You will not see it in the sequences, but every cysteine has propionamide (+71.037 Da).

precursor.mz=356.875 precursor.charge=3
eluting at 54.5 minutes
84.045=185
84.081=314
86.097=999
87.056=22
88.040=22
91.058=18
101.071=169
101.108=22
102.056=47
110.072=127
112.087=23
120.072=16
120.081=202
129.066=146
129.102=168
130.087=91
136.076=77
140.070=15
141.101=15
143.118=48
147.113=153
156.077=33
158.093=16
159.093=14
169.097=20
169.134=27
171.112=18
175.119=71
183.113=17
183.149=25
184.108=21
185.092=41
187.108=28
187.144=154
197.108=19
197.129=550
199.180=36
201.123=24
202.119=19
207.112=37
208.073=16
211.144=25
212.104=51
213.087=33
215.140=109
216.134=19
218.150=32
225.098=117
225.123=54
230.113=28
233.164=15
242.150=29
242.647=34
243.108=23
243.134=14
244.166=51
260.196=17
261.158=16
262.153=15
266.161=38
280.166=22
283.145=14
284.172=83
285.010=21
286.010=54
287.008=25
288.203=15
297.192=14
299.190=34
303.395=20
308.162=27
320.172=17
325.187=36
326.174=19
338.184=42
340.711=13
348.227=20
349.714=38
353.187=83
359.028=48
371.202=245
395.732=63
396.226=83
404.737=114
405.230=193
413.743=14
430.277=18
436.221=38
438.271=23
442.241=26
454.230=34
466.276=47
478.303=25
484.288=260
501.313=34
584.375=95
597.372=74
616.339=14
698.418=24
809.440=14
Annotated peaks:
* 86.097 = immonium L/I
* 84.081 = immonium K-NH3
* 484.288 = y4
* 371.202 = y3
* 405.230 = y7-NH3^2+
* 84.045 = immonium E-H2O
* 101.071 = immonium Q
* 129.102 = y1-H2O
* 147.113 = y1
* 110.072 = immonium H
* 225.098 = internal SH
* 404.737 = y7-H2O^2+
* 215.140 = a2
* 130.087 = y1-NH3
* 284.172 = y2
* 597.372 = y5
* 225.123 = b2-H2O
* 212.104 = internal QT-H2O
* 466.276 = y4-H2O
* 102.056 = a1
* 338.184 = internal LSH
* 266.161 = y2-H2O
* 349.714 = y6^2+
* 299.190 = y5^2+
* 242.647 = y4^2+
* 454.230 = b4-H2O
* 242.150 = internal IQ
* 230.113 = internal QT
* 201.123 = internal LS
* 101.108 = immonium K
* 202.119 = internal QT-CO
* 183.113 = internal LS-H2O
* 320.172 = internal LSH-H2O
* 413.743 = y7^2+
* 243.134 = b2
* 340.711 = y6-H2O^2+
First choice: EIQTLLSHK
Reliability: very strong
Modified residues: none | Calculated monoisotopic mass: 1067.5975 Da | Intensity explained: 58% | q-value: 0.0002 | Source protein: Nucleolar protein 14 (NOP14, P78316) | Protein positions: 227-235 | Measured neutral mass: 1067.603 Da

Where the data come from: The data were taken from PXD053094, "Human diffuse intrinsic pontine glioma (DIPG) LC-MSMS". Sample source (organism): Homo sapiens. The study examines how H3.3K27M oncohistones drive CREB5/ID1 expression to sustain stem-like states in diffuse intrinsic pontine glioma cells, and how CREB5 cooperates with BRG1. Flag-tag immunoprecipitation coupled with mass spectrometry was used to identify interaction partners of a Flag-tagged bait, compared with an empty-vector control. Recorded for this sample: material: anti-Flag immunoprecipitate from whole-cell lysate; extract: Flag affinity pull-down, SDS-PAGE gel bands. The protease here was trypsin. Instrument used: Q Exactive HF. Fragmentation used: HCD.